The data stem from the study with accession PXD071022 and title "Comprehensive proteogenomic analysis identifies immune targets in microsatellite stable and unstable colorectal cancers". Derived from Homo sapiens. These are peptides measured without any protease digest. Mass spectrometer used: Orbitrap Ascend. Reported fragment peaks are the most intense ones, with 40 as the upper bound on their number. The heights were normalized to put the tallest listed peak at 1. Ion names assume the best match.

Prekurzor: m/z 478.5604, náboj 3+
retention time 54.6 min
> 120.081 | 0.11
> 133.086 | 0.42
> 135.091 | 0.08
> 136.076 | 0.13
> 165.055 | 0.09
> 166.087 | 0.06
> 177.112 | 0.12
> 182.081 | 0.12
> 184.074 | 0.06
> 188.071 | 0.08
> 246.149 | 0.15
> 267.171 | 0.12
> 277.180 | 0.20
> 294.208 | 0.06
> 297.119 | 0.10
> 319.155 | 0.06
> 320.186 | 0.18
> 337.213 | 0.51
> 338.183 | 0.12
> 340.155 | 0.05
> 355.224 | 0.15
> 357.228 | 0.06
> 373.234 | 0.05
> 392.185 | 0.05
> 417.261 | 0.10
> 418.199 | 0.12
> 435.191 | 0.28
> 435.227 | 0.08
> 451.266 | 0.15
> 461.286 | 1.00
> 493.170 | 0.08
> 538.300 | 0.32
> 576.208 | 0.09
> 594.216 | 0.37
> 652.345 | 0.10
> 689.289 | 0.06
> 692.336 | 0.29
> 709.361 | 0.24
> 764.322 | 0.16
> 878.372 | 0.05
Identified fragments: 182.081 y1 +Y | 338.183 y2 +R | 451.266 y3 +L | 538.300 y4 +S | 652.345 y5 +N | 709.361 y6 +G | 692.336 y6-NH3 | 493.170 b4-H2O | 594.216 b5-H2O | 764.322 b7-H2O | 878.372 b8-H2O | 357.228 SLR internal | 136.076 immonium Y
Peptide: EEDHTLGNSLRY
Conf.: near certain, 99%
Alternatives: none in contention
Molecular formula: C60H92N18O23
Calculated monoisotopic mass: 1432.6583 Da
Share of listed intensity explained: 33%
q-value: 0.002
Residues whose order the peaks leave open: E1-L6